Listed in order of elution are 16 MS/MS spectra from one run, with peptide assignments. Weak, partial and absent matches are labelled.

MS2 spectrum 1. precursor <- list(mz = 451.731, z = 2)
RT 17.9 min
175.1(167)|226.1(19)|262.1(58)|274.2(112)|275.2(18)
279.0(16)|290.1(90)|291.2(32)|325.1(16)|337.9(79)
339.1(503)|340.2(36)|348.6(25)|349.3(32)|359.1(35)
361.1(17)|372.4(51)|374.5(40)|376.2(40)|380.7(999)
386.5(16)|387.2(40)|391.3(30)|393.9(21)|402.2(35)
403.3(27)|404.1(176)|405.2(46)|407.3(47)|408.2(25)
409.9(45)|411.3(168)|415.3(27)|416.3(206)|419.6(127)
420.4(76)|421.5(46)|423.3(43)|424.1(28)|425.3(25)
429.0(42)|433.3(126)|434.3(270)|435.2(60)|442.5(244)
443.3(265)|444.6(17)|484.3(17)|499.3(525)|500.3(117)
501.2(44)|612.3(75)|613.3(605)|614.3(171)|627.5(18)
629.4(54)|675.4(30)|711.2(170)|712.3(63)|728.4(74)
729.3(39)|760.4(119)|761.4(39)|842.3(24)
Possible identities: not identified
Precursor neutral mass: 901.447 Da

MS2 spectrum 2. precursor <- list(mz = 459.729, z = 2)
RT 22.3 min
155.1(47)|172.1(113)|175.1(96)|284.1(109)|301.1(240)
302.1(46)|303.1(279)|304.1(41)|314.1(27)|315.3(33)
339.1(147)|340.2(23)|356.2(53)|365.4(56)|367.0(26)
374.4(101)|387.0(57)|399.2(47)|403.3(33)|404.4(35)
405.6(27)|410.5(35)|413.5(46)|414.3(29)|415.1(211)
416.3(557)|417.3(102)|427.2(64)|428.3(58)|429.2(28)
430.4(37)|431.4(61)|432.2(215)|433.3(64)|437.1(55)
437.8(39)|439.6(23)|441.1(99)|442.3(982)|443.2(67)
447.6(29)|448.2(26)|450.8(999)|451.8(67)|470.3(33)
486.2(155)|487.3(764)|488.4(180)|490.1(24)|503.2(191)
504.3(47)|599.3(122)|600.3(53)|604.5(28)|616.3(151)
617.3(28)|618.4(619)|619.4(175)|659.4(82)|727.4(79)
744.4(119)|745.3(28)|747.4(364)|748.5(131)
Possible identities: {"GNEMALQR": 0.99}
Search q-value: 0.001 | Precursor neutral mass: 917.443 Da | Residues whose order the peaks leave open: G1-N2
Identified fragments: 175.1 = y1, 303.1 = y2, 416.3 = y3, 487.3 = y4, 618.4 = y5, 747.4 = y6, 374.4 = y6^2, 172.1 = b2, 301.1 = b3, 432.2 = b4, 503.2 = b5, 616.3 = b6, 744.4 = b7, 470.3 = y4-17, 155.1 = b2-17, 284.1 = b3-17, 415.1 = b4-17, 486.2 = b5-17, 599.3 = b6-17, 727.4 = b7-17, 450.8 = precursor-18^2, 417.3 = y3+i, 433.3 = b4+i, 488.4 = y4+i, 504.3 = b5+i, 617.3 = b6+i, 619.4 = y5+i, 745.3 = b7+i, 748.5 = y6+i

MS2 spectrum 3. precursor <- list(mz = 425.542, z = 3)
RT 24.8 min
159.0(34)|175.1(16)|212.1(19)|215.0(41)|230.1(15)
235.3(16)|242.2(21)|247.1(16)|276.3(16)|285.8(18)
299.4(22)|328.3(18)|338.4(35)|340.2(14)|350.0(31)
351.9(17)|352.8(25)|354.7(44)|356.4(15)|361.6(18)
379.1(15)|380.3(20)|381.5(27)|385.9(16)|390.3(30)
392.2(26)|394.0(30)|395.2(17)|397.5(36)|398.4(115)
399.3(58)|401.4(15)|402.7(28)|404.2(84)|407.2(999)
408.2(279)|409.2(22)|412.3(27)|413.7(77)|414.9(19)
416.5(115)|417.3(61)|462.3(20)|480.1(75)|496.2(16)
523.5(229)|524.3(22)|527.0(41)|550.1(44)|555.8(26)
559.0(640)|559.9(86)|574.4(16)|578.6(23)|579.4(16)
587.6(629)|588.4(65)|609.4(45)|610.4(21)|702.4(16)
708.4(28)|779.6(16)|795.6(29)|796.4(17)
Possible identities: {"TGASYPEM(+15.99)FKK": 0.60}
Precursor neutral mass: 1273.604 Da
Identified fragments: 795.6 = y6, 398.4 = y6^2, 523.5 = y8^2, 559.0 = y9^2, 587.6 = y10^2, 159.0 = b2, 404.2 = y3-18, 796.4 = y6+i

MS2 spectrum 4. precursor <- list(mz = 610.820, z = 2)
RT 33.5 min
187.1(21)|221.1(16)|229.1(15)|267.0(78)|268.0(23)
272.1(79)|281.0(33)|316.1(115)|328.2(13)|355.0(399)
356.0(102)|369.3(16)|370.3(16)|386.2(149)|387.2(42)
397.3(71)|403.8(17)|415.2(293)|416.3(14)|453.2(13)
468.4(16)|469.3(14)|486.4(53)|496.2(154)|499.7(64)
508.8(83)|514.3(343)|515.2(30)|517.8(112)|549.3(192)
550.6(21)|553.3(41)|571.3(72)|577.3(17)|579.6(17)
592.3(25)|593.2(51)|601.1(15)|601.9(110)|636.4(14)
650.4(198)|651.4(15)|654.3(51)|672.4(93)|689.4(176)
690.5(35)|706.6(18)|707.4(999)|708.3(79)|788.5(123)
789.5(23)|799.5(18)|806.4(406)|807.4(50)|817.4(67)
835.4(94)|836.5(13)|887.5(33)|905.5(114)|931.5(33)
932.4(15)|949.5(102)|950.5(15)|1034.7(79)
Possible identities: {"SVEVVGTYNPR": 0.99}
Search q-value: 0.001 | Precursor neutral mass: 1219.625 Da | Residues whose order the peaks leave open: S1-V2, P10-R11
Identified fragments: 272.1 = y2, 386.2 = y3, 549.3 = y4, 650.4 = y5, 707.4 = y6, 806.4 = y7, 905.5 = y8, 1034.7 = y9, 517.8 = y9^2, 187.1 = b2, 316.1 = b3, 415.2 = b4, 514.3 = b5, 571.3 = b6, 672.4 = b7, 835.4 = b8, 949.5 = b9, 689.4 = y6-18, 788.5 = y7-18, 887.5 = y8-18, 508.8 = y9-18^2, 397.3 = b4-18, 496.2 = b5-18, 553.3 = b6-18, 654.3 = b7-18, 817.4 = b8-18, 931.5 = b9-18, 486.4 = a5, 601.9 = precursor-18^2, 416.3 = b4+i, 515.2 = b5+i, 651.4 = y5+i, 690.5 = y6-18+i, 708.3 = y6+i, 789.5 = y7-18+i, 836.5 = b8+i, 950.5 = b9+i

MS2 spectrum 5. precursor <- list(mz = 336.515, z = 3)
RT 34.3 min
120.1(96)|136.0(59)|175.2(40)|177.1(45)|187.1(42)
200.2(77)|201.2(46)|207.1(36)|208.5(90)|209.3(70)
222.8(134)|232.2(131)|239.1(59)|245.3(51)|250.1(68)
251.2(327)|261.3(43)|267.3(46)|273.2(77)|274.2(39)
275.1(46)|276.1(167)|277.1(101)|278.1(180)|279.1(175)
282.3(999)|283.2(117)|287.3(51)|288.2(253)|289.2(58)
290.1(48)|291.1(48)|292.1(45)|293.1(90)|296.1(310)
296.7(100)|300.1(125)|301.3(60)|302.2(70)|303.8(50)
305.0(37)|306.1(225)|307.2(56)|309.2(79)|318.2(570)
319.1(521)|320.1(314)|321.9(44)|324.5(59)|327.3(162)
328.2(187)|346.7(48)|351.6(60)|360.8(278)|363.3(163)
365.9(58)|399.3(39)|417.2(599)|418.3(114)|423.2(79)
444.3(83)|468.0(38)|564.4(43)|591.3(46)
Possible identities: {"SREAFEIR": 0.95}
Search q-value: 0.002 | Precursor neutral mass: 1006.523 Da | Residues whose order the peaks leave open: S1-E3
Identified fragments: 175.2 = y1, 288.2 = y2, 417.2 = y3, 564.4 = y4, 318.2 = y5^2, 444.3 = b4, 222.8 = b4^2, 591.3 = b5, 296.1 = b5^2, 360.8 = b6^2, 120.1 = F immonium, 418.3 = y3+i

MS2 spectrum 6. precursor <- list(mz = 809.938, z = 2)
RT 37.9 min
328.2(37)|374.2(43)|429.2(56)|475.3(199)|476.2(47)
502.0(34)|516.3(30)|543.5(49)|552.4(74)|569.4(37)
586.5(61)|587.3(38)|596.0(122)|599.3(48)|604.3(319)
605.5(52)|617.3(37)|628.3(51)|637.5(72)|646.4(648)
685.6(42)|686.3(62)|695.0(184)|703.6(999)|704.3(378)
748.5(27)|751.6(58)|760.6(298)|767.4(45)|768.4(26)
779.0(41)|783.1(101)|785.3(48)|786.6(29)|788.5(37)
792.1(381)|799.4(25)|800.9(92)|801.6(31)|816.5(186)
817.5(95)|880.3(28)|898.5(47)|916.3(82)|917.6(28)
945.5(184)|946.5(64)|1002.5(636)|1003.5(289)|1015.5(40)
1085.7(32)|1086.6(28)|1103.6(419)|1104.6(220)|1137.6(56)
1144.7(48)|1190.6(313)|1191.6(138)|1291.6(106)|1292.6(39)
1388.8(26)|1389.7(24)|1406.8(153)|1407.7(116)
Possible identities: {"VLDTSTGEIVETAKR": 0.99}
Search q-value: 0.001 | Precursor neutral mass: 1617.861 Da | Residues whose order the peaks leave open: A13-R15
Identified fragments: 374.2 = y3, 475.3 = y4, 604.3 = y5, 816.5 = y7, 945.5 = y8, 1002.5 = y9, 502.0 = y9^2, 1103.6 = y10, 552.4 = y10^2, 1190.6 = y11, 596.0 = y11^2, 1291.6 = y12, 646.4 = y12^2, 1406.8 = y13, 760.6 = y14^2, 328.2 = b3, 429.2 = b4, 516.3 = b5, 617.3 = b6, 916.3 = b9, 1015.5 = b10, 1144.7 = b11, 686.3 = y6-17, 799.4 = y7-17, 1085.7 = y10-18, 1388.8 = y13-18, 695.0 = y13-18^2, 599.3 = b6-18, 785.3 = b8-18, 898.5 = b9-18, 703.6 = y6 or y13^2, 800.9 = precursor-18^2, 476.2 = y4+i, 605.5 = y5+i, 817.5 = y7+i, 946.5 = y8+i, 1003.5 = y9+i, 1104.6 = y10+i, 1191.6 = y11+i, 1292.6 = y12+i, 1407.7 = y13+i

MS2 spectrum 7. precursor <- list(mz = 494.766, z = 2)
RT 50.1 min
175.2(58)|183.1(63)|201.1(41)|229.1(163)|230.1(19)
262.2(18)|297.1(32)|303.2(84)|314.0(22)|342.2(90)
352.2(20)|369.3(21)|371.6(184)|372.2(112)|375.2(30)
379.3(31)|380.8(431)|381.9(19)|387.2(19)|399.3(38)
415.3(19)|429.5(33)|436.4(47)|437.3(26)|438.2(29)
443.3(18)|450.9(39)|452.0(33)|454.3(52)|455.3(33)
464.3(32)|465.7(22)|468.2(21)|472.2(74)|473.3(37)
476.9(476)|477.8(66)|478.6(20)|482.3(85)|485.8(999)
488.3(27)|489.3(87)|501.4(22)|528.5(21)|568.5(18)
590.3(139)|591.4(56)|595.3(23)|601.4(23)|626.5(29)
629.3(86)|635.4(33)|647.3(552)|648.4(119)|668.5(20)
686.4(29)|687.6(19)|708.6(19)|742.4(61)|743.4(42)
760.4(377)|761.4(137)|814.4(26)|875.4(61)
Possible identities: {"LDLGTWQR": 0.99}
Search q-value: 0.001 | Precursor neutral mass: 987.517 Da | Residues whose order the peaks leave open: none
Identified fragments: 175.2 = y1, 303.2 = y2, 489.3 = y3, 590.3 = y4, 647.3 = y5, 760.4 = y6, 380.8 = y6^2, 875.4 = y7, 438.2 = y7^2, 229.1 = b2, 342.2 = b3, 399.3 = b4, 686.4 = b6, 814.4 = b7, 629.3 = y5-18, 742.4 = y6-18, 371.6 = y6-18^2, 482.3 = b5-18, 201.1 = a2, 485.8 = precursor-18^2, 591.4 = y4+i, 648.4 = y5+i, 761.4 = y6+i

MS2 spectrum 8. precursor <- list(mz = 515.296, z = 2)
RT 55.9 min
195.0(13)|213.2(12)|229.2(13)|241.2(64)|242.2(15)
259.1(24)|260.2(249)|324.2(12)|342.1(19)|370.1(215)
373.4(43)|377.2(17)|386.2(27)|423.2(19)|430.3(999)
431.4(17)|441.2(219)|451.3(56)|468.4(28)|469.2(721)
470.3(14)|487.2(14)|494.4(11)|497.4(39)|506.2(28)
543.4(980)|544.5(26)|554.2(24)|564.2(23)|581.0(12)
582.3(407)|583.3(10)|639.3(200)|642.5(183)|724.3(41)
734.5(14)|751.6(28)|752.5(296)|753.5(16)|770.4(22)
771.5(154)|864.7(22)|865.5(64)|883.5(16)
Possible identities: {"EEEVLGILK": 0.99}
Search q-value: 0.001 | Precursor neutral mass: 1028.577 Da | Residues whose order the peaks leave open: L8-K9
Identified fragments: 260.2 = y2, 373.4 = y3, 430.3 = y4, 543.4 = y5, 642.5 = y6, 771.5 = y7, 386.2 = y7^2, 259.1 = b2, 487.2 = b4, 770.4 = b7, 241.2 = b2-18, 370.1 = b3-18, 469.2 = b4-18, 582.3 = b5-18, 639.3 = b6-18, 752.5 = b7-18, 865.5 = b8-18, 506.2 = precursor-18^2, 431.4 = y4+i, 470.3 = b4-18+i, 544.5 = y5+i, 583.3 = b5-18+i

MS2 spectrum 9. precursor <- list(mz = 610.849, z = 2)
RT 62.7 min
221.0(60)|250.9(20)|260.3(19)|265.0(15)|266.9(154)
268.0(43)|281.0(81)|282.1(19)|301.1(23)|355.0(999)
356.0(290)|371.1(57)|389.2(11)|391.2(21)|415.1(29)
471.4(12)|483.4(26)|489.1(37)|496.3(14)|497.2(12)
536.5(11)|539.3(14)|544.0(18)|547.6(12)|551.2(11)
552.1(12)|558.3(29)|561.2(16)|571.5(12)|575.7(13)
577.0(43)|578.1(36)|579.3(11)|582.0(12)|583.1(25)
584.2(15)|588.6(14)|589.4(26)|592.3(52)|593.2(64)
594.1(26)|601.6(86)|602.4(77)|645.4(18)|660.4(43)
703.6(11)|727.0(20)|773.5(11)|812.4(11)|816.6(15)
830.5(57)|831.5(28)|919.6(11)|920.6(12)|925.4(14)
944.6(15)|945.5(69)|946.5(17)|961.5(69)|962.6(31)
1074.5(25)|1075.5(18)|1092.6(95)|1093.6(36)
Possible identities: {"KFDGIATVEIK": 0.99}
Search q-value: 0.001 | Precursor neutral mass: 1219.683 Da | Residues whose order the peaks leave open: G4-I5, T7-E9, I10-K11
Identified fragments: 589.4 = y5, 660.4 = y6, 830.5 = y8, 945.5 = y9, 1092.6 = y10, 391.2 = b3, 281.0 = b5^2, 961.5 = b9, 601.6 = precursor-18^2, 831.5 = y8+i, 946.5 = y9+i, 962.6 = b9+i, 1093.6 = y10+i

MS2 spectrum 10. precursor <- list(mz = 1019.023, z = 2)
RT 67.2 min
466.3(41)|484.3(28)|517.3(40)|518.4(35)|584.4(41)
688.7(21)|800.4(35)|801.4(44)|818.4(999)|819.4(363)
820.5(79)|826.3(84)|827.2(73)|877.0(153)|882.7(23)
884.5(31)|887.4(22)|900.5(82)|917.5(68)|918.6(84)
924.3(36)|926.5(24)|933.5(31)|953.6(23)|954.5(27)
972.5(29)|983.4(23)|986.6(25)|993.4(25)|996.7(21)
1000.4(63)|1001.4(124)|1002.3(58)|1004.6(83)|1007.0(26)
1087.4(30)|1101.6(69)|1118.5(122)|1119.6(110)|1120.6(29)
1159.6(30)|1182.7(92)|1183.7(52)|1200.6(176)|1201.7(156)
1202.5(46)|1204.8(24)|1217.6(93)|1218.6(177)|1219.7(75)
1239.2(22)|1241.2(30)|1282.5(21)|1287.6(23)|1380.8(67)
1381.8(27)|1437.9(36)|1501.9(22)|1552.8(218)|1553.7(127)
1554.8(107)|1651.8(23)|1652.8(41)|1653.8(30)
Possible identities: no confident match
Precursor neutral mass: 2036.031 Da

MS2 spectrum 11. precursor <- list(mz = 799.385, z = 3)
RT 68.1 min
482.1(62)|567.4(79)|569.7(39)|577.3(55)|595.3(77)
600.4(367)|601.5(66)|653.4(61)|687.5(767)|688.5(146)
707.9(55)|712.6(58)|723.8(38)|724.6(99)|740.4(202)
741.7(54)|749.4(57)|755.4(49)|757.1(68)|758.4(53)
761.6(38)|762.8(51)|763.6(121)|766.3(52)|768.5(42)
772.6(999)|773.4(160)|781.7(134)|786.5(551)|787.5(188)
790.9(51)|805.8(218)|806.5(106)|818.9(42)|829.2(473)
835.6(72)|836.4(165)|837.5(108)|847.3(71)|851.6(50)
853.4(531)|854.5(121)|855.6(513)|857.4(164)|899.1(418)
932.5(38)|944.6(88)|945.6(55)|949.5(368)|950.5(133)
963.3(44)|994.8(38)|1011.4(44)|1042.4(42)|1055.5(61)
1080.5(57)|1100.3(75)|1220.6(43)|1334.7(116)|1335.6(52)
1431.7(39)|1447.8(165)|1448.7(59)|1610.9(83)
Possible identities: {"SPDYNYLPGPDDIYVSPSQIR": 0.90}
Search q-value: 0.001 | Precursor neutral mass: 2395.133 Da | Residues whose order the peaks leave open: S1-N5, P8-D12, P17-R21
Identified fragments: 600.4 = y5, 687.5 = y6, 786.5 = y7, 949.5 = y8, 772.6 = y14^2, 829.2 = y15^2, 577.3 = b5, 740.4 = b6, 853.4 = b7, 1334.7 = b12, 1447.8 = b13, 1610.9 = b14, 805.8 = b14^2, 855.6 = b15^2, 899.1 = b16^2, 768.5 = y7-18, 763.6 = y14-18^2, 835.6 = b7-18, 836.4 = b7-17, 688.5 = y6+i, 787.5 = y7+i, 837.5 = b7-17+i, 854.5 = b7+i, 1335.6 = b12+i, 1448.7 = b13+i

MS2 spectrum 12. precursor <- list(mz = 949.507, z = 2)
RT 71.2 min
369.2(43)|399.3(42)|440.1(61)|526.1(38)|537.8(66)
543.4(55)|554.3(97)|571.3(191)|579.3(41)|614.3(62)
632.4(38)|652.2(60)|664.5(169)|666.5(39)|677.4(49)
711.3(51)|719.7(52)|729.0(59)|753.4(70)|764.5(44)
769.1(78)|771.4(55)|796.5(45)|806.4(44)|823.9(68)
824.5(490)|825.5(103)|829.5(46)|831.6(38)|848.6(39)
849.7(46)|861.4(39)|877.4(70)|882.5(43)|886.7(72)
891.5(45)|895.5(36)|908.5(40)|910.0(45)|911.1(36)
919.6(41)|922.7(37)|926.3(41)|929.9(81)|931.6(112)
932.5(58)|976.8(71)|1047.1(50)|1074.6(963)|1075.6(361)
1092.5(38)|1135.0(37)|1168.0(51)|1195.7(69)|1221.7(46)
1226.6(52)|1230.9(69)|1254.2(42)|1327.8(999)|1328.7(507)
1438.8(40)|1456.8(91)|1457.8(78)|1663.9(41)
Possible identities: {"GEAAIEPGVPESFNVLIR": 0.90}
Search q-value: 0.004 | Precursor neutral mass: 1896.999 Da | Residues whose order the peaks leave open: G1-I5, P7-V9, P10-E11, S12-F13, N14-R18
Identified fragments: 614.3 = y5, 848.6 = y7, 1074.6 = y9, 1327.8 = y12, 664.5 = y12^2, 1456.8 = y13, 729.0 = y13^2, 571.3 = b6, 824.5 = b9, 1438.8 = y13-18, 554.3 = b6-17, 806.4 = b9-18, 543.4 = a6, 796.5 = a9, 825.5 = b9+i, 1075.6 = y9+i, 1328.7 = y12+i, 1457.8 = y13+i

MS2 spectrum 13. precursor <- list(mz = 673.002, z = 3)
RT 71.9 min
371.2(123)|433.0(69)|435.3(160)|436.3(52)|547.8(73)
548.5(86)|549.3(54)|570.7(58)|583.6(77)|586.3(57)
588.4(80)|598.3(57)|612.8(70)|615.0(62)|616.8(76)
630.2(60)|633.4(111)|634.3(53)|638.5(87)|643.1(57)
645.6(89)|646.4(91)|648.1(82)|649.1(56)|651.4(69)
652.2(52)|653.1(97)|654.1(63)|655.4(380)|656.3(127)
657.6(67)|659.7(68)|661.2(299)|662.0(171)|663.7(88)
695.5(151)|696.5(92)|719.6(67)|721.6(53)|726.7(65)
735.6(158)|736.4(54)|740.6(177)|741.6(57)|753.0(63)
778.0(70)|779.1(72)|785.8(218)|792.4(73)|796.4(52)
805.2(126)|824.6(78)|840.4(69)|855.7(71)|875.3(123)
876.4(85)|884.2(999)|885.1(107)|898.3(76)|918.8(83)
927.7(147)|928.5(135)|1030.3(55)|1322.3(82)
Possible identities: {"YSGTEIKLDGEEFLIM(+15.99)R": 0.99}
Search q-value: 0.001 | Precursor neutral mass: 2015.984 Da | Residues whose order the peaks leave open: K7-E11, I15-R17
Identified fragments: 435.3 = y3, 548.5 = y4, 695.5 = y5, 824.6 = y6, 740.6 = y12^2, 805.2 = y13^2, 855.7 = y14^2, 884.2 = y15^2, 927.7 = y16^2, 651.4 = b6, 735.6 = b13^2, 875.3 = y15-18^2, 918.8 = y16-18^2, 633.4 = b6-18, 653.1 = b12-18^2, 436.3 = y3+i, 634.3 = b6-18+i

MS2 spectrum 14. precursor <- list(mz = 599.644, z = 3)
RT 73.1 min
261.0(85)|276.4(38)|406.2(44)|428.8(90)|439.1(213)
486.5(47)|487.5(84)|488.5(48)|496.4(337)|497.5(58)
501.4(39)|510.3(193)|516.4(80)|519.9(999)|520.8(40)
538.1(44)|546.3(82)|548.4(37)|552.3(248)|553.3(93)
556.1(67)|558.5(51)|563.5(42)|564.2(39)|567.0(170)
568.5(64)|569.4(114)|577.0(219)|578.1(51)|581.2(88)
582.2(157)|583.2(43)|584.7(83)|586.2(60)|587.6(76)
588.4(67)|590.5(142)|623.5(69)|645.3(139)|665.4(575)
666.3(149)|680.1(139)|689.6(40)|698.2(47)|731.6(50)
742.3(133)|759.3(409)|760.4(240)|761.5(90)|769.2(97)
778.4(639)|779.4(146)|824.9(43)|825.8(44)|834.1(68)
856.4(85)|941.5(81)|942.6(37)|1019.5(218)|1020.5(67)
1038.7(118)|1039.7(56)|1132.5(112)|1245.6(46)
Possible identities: {"MEAALENPYILIYEK": 0.99}
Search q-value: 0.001 | Precursor neutral mass: 1795.910 Da | Residues whose order the peaks leave open: M1-E2, A3-L5, Y13-K15
Identified fragments: 439.1 = y3, 552.3 = y4, 665.4 = y5, 778.4 = y6, 941.5 = y7, 1038.7 = y8, 519.9 = y8^2, 577.0 = y9^2, 769.2 = y13^2, 261.0 = b2, 516.4 = b5, 645.3 = b6, 759.3 = b7, 856.4 = b8, 428.8 = b8^2, 1019.5 = b9, 510.3 = b9^2, 1132.5 = b10, 567.0 = b10^2, 1245.6 = b11, 623.5 = b11^2, 680.1 = b12^2, 742.3 = b7-17, 501.4 = b9-18^2, 553.3 = y4+i, 666.3 = y5+i, 779.4 = y6+i, 942.6 = y7+i, 1039.7 = y8+i

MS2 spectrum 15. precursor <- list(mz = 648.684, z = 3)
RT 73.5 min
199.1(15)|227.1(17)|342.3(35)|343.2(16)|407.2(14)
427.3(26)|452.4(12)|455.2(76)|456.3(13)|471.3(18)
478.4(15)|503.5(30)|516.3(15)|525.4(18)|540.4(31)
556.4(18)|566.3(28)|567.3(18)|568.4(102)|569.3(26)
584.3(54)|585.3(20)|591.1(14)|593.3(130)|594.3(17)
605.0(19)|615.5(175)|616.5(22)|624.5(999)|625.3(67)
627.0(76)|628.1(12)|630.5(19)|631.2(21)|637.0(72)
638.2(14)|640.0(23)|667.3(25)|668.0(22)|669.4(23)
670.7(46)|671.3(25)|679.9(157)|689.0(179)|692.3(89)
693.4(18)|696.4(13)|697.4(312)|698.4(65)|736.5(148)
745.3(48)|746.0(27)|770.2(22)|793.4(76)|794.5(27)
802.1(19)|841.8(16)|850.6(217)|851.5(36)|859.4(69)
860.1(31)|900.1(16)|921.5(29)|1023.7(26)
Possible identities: {"LIDILEPTQQTVDALM(+15.99)K": 0.99}
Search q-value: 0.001 | Precursor neutral mass: 1943.030 Da | Residues whose order the peaks leave open: P7-Q9, D13-K17
Identified fragments: 593.3 = y5, 692.3 = y6, 793.4 = y7, 921.5 = y8, 624.5 = y11^2, 689.0 = y12^2, 745.3 = y13^2, 859.4 = y15^2, 342.3 = b3, 455.2 = b4, 568.4 = b5, 697.4 = b6, 1023.7 = b9, 627.0 = b11^2, 615.5 = y11-18^2, 679.9 = y12-18^2, 736.5 = y13-18^2, 850.6 = y15-18^2, 667.3 = b12-18^2, 427.3 = a4, 540.4 = a5, 669.4 = a6, 456.3 = b4+i, 569.3 = b5+i, 594.3 = y5+i, 693.4 = y6+i, 698.4 = b6+i

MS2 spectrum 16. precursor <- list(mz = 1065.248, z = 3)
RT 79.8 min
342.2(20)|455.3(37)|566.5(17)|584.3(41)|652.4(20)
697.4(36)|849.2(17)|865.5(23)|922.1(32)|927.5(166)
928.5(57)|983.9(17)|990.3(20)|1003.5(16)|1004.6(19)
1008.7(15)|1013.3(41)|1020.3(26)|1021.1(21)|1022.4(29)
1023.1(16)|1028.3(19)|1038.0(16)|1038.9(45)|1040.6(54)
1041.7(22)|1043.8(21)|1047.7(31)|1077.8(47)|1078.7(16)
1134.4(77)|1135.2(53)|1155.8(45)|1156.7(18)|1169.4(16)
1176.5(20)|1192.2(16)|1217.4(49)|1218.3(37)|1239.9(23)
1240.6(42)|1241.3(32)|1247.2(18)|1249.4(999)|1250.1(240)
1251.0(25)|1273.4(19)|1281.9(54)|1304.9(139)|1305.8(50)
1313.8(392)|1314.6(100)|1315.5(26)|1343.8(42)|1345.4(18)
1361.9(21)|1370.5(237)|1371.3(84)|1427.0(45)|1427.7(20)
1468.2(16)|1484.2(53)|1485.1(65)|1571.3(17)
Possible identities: {"LIDILEPTQQTVDALM(+15.99)KLDLPAGVDVEIK": 0.90}
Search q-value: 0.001 | Precursor neutral mass: 3192.722 Da | Residues whose order the peaks leave open: P7-V12, D13-L18, P21-K29
Identified fragments: 927.5 = y9, 1040.6 = y10, 1155.8 = y11, 922.1 = y17^2, 1249.4 = y23^2, 1313.8 = y24^2, 1370.5 = y25^2, 1427.0 = y26^2, 1484.2 = y27^2, 455.3 = b4, 697.4 = b6, 1020.3 = b18^2, 1134.4 = b20^2, 1304.9 = y24-18^2, 928.5 = y9+i, 1041.7 = y10+i, 1156.7 = y11+i

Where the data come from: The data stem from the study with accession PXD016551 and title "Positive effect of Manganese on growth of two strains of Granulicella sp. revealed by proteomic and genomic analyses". Origin (species): Granulicella sp. Experimental condition: strain: 5B5; genome: CP046444; material: cells (cytosolic protein extract); time: day 4 of growth; medium: PSYL5 medium. Proteins were subjected to digestion with trypsin. Which instrument and fragmentation? LTQ Orbitrap Velos and CID. MS2 resolution: low (0.5 m/z tolerance).